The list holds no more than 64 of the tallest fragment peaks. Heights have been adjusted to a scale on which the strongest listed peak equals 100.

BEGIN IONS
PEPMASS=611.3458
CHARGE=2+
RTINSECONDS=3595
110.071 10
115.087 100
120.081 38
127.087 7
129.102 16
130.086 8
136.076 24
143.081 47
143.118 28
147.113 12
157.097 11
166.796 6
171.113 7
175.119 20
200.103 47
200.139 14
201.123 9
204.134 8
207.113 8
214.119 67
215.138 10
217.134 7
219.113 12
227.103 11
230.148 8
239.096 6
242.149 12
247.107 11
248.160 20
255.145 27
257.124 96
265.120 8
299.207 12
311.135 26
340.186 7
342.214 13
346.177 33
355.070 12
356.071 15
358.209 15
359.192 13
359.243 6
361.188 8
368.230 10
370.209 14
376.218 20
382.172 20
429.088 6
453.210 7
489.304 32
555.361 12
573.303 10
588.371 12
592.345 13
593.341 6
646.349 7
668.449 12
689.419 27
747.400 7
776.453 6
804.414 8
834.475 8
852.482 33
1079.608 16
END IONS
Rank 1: (carb)-VGGIYTVLQTK
Posterior probability: 65%
Runners-up: (carb)-VGGIYTVIQTK [30%]
Precursor neutral mass: 1220.677 Da
Ion assignments under the best match: a1 = 115.087, y1-H2O = 129.102, y1-NH3 = 130.086, immonium Y = 136.076, b1 = 143.081, internal GI-CO = 143.118, y1 = 147.113, internal GI = 171.113, b2 = 200.103, internal TV = 201.123, y2-H2O = 230.148, internal LQ = 242.149, internal YT-H2O = 247.107, y2 = 248.160, b3 = 257.124, internal YT = 265.120, a4 = 342.214, y3-H2O = 358.209, y3-NH3 = 359.192, b4 = 370.209, y3 = 376.218, y4 = 489.304, y5 = 588.371, y6 = 689.419, y7-H2O = 834.475, y7 = 852.482, y10 = 1079.608

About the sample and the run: The origin of the sample is Homo sapiens. The sample: clinical group: histologically normal; time: adult; material: CD4+ T cells; extract: basic reversed-phase peptide fractionation; method: basic reversed-phase fractionation, LTQ Orbitrap Velos; fraction: 13. Digest: trypsin. For these spectra the fragmentation method was HCD.